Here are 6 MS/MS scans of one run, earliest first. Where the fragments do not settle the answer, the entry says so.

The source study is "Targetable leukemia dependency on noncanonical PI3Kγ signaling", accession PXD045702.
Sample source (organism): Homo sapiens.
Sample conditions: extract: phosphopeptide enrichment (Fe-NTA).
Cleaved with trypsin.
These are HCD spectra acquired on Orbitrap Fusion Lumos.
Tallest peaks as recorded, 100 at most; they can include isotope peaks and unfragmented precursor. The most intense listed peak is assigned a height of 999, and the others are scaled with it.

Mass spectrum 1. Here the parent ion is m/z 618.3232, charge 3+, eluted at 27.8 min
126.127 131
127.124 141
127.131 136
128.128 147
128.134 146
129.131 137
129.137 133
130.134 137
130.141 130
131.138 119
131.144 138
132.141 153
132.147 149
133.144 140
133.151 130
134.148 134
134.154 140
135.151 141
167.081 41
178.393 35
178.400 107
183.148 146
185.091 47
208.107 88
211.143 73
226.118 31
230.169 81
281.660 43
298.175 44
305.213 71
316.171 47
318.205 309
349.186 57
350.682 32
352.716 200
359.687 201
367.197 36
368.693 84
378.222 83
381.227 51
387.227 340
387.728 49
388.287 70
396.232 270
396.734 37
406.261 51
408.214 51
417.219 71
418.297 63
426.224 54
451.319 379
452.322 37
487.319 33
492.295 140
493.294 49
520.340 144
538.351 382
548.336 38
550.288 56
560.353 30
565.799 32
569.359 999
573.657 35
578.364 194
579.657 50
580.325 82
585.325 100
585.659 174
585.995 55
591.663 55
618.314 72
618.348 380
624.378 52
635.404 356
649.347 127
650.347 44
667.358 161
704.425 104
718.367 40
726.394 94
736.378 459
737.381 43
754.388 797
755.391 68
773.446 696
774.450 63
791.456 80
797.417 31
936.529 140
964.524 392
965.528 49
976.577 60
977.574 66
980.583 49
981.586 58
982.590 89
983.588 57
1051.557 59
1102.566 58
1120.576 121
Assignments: 126.127 [reporter ion]; 127.124 [reporter ion]; 127.131 [reporter ion]; 128.128 [reporter ion]; 128.134 [reporter ion]; 129.131 [reporter ion]; 129.137 [reporter ion]; 130.134 [reporter ion]; 130.141 [reporter ion]; 131.138 [reporter ion]; 131.144 [reporter ion]; 132.141 [reporter ion]; 132.147 [reporter ion]; 133.144 [reporter ion]; 133.151 [reporter ion]; 134.148 [reporter ion]; 134.154 [reporter ion]; 135.151 [reporter ion]; 167.081 [int. SP-H2O]; 183.148 [int. PL-CO]; 185.091 [int. SP]; 211.143 [int. PL]; 298.175 [int. SPL]; 305.213 [tag ion]; 318.205 [y3^2+]; 352.716 [y4-H3PO4^2+]; 396.232 [y5-H3PO4^2+]; 396.734 [y5-H3PO4^2+ M+1]; 406.261 [b1]; 451.319 [y1]; 452.322 [y1 M+1]; 520.340 [y2-H2O]; 538.351 [y2]; 550.288 [y7^2+]; 580.325 [b3]; 585.659 [precursor-H3PO4^3+]; 585.995 [precursor-H3PO4^3+ M+1]; 635.404 [y3]; 649.347 [b4-H2O]; 650.347 [b4-H2O M+1]; 667.358 [b4]; 704.425 [y4-H3PO4]; 726.394 [a5]; 736.378 [b5-H2O]; 737.381 [b5-H2O M+1]; 754.388 [b5]; 755.391 [b5 M+1]; 791.456 [y5-H3PO4]; 936.529 [a7]; 964.524 [b7]; 965.528 [b7 M+1]; 1051.557 [b8]; 1120.576 [b9-H3PO4]
Rank 1: (tmtpro)-TSSSSPLSS(ph)PSK(tmtpro) - 99%

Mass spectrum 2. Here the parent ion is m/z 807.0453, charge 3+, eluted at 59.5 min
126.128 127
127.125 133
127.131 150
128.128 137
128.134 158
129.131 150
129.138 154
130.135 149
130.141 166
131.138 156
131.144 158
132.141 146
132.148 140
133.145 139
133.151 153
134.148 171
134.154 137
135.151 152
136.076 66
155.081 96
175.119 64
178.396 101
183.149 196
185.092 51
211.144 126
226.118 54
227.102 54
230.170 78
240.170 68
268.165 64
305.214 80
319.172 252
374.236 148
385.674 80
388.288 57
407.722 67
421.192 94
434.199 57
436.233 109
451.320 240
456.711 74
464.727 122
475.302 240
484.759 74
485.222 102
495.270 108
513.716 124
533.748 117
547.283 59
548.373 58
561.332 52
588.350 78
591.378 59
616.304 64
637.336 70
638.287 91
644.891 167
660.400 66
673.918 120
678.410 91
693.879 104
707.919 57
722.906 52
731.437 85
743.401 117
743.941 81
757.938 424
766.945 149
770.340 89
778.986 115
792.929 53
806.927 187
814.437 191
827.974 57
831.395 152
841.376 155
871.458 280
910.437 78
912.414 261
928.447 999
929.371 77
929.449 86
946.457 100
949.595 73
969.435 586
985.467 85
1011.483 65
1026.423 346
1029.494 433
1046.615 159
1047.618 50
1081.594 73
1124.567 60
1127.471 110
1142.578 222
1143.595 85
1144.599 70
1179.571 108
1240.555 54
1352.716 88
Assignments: 126.128 [reporter ion]; 127.125 [reporter ion]; 127.131 [reporter ion]; 128.128 [reporter ion]; 128.134 [reporter ion]; 129.131 [reporter ion]; 129.138 [reporter ion]; 130.135 [reporter ion]; 130.141 [reporter ion]; 131.138 [reporter ion]; 131.144 [reporter ion]; 132.141 [reporter ion]; 132.148 [reporter ion]; 133.145 [reporter ion]; 133.151 [reporter ion]; 134.148 [reporter ion]; 134.154 [reporter ion]; 135.151 [reporter ion]; 155.081 [int. GP]; 175.119 [y1]; 183.149 [int. PL-CO]; 185.092 [int. PS]; 211.144 [int. PL]; 226.118 [int. AGP]; 268.165 [int. GPL]; 305.214 [tag ion]; 319.172 [y3]; 434.199 [y4]; 464.727 [y9-H3PO4^2+]; 513.716 [y9^2+]; 547.283 [y5]; 616.304 [y6-H3PO4]; 638.287 [b3-H2O]; 743.401 [b6-H3PO4]; 770.340 [b5]; 814.437 [b7-H3PO4]; 831.395 [y8-H3PO4]; 841.376 [b6]; 871.458 [b8-H3PO4]; 912.414 [b7]; 928.447 [y9-H3PO4]; 929.371 [y8]; 929.449 [y9-H3PO4 M+1]; 969.435 [b8]; 1026.423 [y9]; 1029.494 [y10-H3PO4]; 1081.594 [b10-H3PO4]; 1127.471 [y10]; 1142.578 [y11-H3PO4]; 1179.571 [b10]; 1240.555 [y11]; 1352.716 [y13-H3PO4]
Rank 1: (tmtpro)-S(ph)PSGGAAGPLLTPSQS(ph)LDGSR - 95%

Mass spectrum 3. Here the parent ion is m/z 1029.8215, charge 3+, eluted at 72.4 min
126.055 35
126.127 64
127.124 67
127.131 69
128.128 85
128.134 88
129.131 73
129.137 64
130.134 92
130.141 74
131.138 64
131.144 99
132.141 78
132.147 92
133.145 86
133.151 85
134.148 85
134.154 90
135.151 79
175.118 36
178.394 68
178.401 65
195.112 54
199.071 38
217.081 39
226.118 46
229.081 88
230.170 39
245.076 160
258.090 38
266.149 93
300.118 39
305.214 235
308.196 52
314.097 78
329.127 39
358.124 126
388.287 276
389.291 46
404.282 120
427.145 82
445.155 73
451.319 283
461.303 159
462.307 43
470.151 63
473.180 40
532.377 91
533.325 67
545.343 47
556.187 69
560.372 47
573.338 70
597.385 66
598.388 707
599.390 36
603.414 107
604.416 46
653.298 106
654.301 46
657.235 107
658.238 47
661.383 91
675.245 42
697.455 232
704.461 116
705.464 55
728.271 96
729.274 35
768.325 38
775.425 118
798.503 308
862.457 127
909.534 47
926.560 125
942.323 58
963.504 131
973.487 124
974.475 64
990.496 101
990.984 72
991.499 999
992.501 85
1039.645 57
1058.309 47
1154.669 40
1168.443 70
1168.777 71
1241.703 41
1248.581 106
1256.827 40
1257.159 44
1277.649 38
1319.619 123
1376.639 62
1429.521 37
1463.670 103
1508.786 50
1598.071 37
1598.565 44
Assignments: 126.127 [reporter ion]; 127.124 [reporter ion]; 127.131 [reporter ion]; 128.128 [reporter ion]; 128.134 [reporter ion]; 129.131 [reporter ion]; 129.137 [reporter ion]; 130.134 [reporter ion]; 130.141 [reporter ion]; 131.138 [reporter ion]; 131.144 [reporter ion]; 132.141 [reporter ion]; 132.147 [reporter ion]; 133.145 [reporter ion]; 133.151 [reporter ion]; 134.148 [reporter ion]; 134.154 [reporter ion]; 135.151 [reporter ion]; 199.071 [int. SE-H2O]; 217.081 [int. SE]; 258.090 [int. PC(cam)]; 305.214 [tag ion]; 329.127 [int. PC(cam)A]; 404.282 [b1]; 451.319 [y1]; 473.180 [int. PC(cam)AGS]; 533.325 [b2]; 598.388 [y2]; 599.390 [y2 M+1]; 661.383 [b3]; 697.455 [y3]; 775.425 [b4]; 798.503 [y4]; 862.457 [b5]; 909.534 [y5-NH3]; 926.560 [y5]; 963.504 [a6]; 973.487 [b6-H2O]; 974.475 [b6-NH3]; 991.499 [b6]; 992.501 [b6 M+1]; 1039.645 [y6]; 1154.669 [y7]; 1241.703 [y8]; 1248.581 [b8]; 1319.619 [b9]; 1376.639 [b10]; 1463.670 [b11]
Rank 1: (tmtpro)-VEQNSEPC(cam)AGSSS(ph)ESDLQTVFK(tmtpro) - 50%; (tmtpro)-VEQNSEPC(cam)AGSS(ph)SESDLQTVFK(tmtpro) - 40%; (tmtpro)-VEQNSEPC(cam)AGS(ph)SSESDLQTVFK(tmtpro) - 5%
Same sequence; the site is what is uncertain.

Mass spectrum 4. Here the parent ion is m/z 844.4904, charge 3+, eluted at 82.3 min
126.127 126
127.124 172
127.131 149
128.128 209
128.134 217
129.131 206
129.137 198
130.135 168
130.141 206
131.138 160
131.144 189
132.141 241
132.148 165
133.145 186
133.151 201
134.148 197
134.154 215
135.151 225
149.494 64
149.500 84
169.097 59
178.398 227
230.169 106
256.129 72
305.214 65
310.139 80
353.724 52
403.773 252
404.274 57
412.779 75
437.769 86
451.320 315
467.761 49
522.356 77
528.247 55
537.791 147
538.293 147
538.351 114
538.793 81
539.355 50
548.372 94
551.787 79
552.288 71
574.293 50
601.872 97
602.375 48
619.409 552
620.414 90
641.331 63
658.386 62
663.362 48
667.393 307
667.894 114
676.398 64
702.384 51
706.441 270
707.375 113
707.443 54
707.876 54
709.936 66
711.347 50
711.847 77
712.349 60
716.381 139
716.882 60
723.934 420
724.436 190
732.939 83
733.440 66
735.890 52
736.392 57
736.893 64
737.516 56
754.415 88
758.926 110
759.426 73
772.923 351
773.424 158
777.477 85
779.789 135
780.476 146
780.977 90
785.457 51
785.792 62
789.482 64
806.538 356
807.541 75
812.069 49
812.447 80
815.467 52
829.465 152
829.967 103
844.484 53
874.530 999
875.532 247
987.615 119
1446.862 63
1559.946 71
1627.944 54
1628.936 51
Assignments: 126.127 [reporter ion]; 127.124 [reporter ion]; 127.131 [reporter ion]; 128.128 [reporter ion]; 128.134 [reporter ion]; 129.131 [reporter ion]; 129.137 [reporter ion]; 130.135 [reporter ion]; 130.141 [reporter ion]; 131.138 [reporter ion]; 131.144 [reporter ion]; 132.141 [reporter ion]; 132.148 [reporter ion]; 133.145 [reporter ion]; 133.151 [reporter ion]; 134.148 [reporter ion]; 134.154 [reporter ion]; 135.151 [reporter ion]; 169.097 [int. PA]; 256.129 [int. PAS]; 305.214 [tag ion]; 353.724 [y4^2+]; 403.773 [b2-H3PO4^2+]; 404.274 [b2-H3PO4^2+ M+1]; 437.769 [y6^2+]; 451.320 [y1]; 522.356 [y2]; 528.247 [int. PPTTM]; 601.872 [b6-H3PO4^2+]; 602.375 [b6-H3PO4^2+ M+1]; 619.409 [y3]; 620.414 [y3 M+1]; 641.331 [int. PPTTML]; 658.386 [y10-NH3^2+]; 667.393 [b7-H3PO4^2+]; 667.894 [b7-H3PO4^2+ M+1]; 706.441 [y4]; 707.375 [b7-H2O^2+]; 707.443 [y4 M+1]; 707.876 [b7-H2O^2+ M+1]; 716.381 [b7^2+]; 716.882 [b7^2+ M+1]; 723.934 [b8-H3PO4^2+]; 724.436 [b8-H3PO4^2+ M+1]; 737.516 [b1]; 772.923 [b8^2+]; 773.424 [b8^2+ M+1]; 777.477 [y5]; 780.476 [b9-H3PO4^2+]; 780.977 [b9-H3PO4^2+ M+1]; 806.538 [b2-H3PO4]; 807.541 [b2-H3PO4 M+1]; 829.465 [b9^2+]; 829.967 [b9^2+ M+1]; 844.484 [precursor^3+]; 874.530 [y6]; 875.532 [y6 M+1]; 987.615 [y7]; 1446.862 [b8-H3PO4]; 1559.946 [b9-H3PO4]; 1627.944 [y13]; 1628.936 [y13 M+1]
Rank 1: (tmtpro)-K(tmtpro)S(ph)PPTTMLLPASPAK(tmtpro) - 99%

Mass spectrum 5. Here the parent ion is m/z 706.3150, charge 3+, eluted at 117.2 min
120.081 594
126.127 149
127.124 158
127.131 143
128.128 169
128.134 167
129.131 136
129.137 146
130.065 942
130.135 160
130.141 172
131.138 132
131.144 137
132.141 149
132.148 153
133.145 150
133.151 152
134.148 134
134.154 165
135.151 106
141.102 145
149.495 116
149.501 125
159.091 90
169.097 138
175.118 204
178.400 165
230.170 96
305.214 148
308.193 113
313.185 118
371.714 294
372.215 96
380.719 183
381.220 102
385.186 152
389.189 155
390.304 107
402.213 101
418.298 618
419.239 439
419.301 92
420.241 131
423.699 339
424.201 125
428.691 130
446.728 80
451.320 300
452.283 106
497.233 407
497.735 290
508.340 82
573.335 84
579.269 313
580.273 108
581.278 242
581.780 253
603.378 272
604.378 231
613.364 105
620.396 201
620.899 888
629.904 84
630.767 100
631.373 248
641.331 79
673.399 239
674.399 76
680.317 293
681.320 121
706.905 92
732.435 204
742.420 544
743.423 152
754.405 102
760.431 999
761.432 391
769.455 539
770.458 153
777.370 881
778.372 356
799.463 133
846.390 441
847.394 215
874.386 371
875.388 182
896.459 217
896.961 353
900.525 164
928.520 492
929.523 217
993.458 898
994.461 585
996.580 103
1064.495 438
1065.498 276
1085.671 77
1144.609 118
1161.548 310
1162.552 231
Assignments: 120.081 [F immonium]; 126.127 [reporter ion]; 127.124 [reporter ion]; 127.131 [reporter ion]; 128.128 [reporter ion]; 128.134 [reporter ion]; 129.131 [reporter ion]; 129.137 [reporter ion]; 130.135 [reporter ion]; 130.141 [reporter ion]; 131.138 [reporter ion]; 131.144 [reporter ion]; 132.141 [reporter ion]; 132.148 [reporter ion]; 133.145 [reporter ion]; 133.151 [reporter ion]; 134.148 [reporter ion]; 134.154 [reporter ion]; 135.151 [reporter ion]; 141.102 [int. PA-CO]; 159.091 [W immonium]; 169.097 [int. PA]; 175.118 [y1]; 305.214 [tag ion]; 389.189 [y6^2+]; 390.304 [a1]; 402.213 [y3-NH3]; 418.298 [b1]; 419.239 [y3]; 419.301 [b1 M+1]; 420.241 [y3 M+1]; 423.699 [y7-H3PO4^2+]; 424.201 [y7-H3PO4^2+ M+1]; 497.233 [y8-H3PO4^2+]; 497.735 [y8-H3PO4^2+ M+1]; 579.269 [y4]; 580.273 [y4 M+1]; 581.278 [y10-H3PO4^2+]; 581.780 [y10-H3PO4^2+ M+1]; 673.399 [b3-H3PO4]; 674.399 [b3-H3PO4 M+1]; 680.317 [y5]; 681.320 [y5 M+1]; 760.431 [b4-H3PO4]; 761.432 [b4-H3PO4 M+1]; 777.370 [y6]; 778.372 [y6 M+1]; 846.390 [y7-H3PO4]; 847.394 [y7-H3PO4 M+1]; 928.520 [b6-H3PO4]; 929.523 [b6-H3PO4 M+1]; 993.458 [y8-H3PO4]; 994.461 [y8-H3PO4 M+1]; 1064.495 [y9-H3PO4]; 1065.498 [y9-H3PO4 M+1]; 1161.548 [y10-H3PO4]; 1162.552 [y10-H3PO4 M+1]
Rank 1: (tmtpro)-LWS(ph)SPAFS(ph)PTC(cam)PFR - 55%; (tmtpro)-LWSS(ph)PAFS(ph)PTC(cam)PFR - 45%
Same sequence; the site is what is uncertain.

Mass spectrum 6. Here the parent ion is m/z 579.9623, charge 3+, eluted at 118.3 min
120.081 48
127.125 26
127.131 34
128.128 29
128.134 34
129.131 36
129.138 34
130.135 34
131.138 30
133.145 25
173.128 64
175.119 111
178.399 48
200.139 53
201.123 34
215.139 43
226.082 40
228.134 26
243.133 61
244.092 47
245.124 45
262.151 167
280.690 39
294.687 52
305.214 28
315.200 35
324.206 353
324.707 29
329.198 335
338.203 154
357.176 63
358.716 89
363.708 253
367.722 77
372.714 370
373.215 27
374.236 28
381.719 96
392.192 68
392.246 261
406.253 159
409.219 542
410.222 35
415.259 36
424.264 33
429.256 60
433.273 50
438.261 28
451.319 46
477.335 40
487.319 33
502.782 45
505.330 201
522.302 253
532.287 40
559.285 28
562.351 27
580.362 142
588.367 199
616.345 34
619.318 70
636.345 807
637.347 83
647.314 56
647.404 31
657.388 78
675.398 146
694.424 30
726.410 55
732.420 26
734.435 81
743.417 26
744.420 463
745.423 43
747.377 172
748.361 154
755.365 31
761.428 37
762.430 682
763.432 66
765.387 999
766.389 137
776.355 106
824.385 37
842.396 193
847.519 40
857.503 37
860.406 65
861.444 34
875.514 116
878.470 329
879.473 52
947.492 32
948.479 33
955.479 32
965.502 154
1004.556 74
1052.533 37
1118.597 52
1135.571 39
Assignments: 120.081 [F immonium]; 127.125 [reporter ion]; 127.131 [reporter ion]; 128.128 [reporter ion]; 128.134 [reporter ion]; 129.131 [reporter ion]; 129.138 [reporter ion]; 130.135 [reporter ion]; 131.138 [reporter ion]; 133.145 [reporter ion]; 173.128 [int. SL-CO]; 175.119 [y1]; 200.139 [int. NI-CO]; 201.123 [int. SL]; 215.139 [int. LE-CO]; 226.082 [int. EN-H2O]; 228.134 [int. NI]; 243.133 [int. LE]; 244.092 [int. EN]; 245.124 [y2-NH3]; 262.151 [y2]; 305.214 [tag ion]; 357.176 [int. LEN]; 392.192 [y3-NH3]; 392.246 [b1]; 409.219 [y3]; 410.222 [y3 M+1]; 477.335 [a2]; 487.319 [b2-H2O]; 505.330 [b2]; 522.302 [y4]; 588.367 [b3-H3PO4]; 619.318 [y5-NH3]; 636.345 [y5]; 637.347 [y5 M+1]; 675.398 [b4-H3PO4]; 747.377 [y6-H2O]; 748.361 [y6-NH3]; 755.365 [b4-H2O]; 762.430 [b5-H3PO4]; 763.432 [b5-H3PO4 M+1]; 765.387 [y6]; 766.389 [y6 M+1]; 842.396 [b5-H2O]; 860.406 [b5]; 861.444 [y7-NH3]; 875.514 [b6-H3PO4]; 878.470 [y7]; 879.473 [y7 M+1]; 947.492 [y8-H2O]; 948.479 [y8-NH3]; 955.479 [b6-H2O]; 965.502 [y8]; 1004.556 [b7-H3PO4]; 1052.533 [y9]; 1118.597 [b8-H3PO4]; 1135.571 [y10-H3PO4]
Rank 1: (tmtpro)-SLT(ph)SSLENIFSR - 98%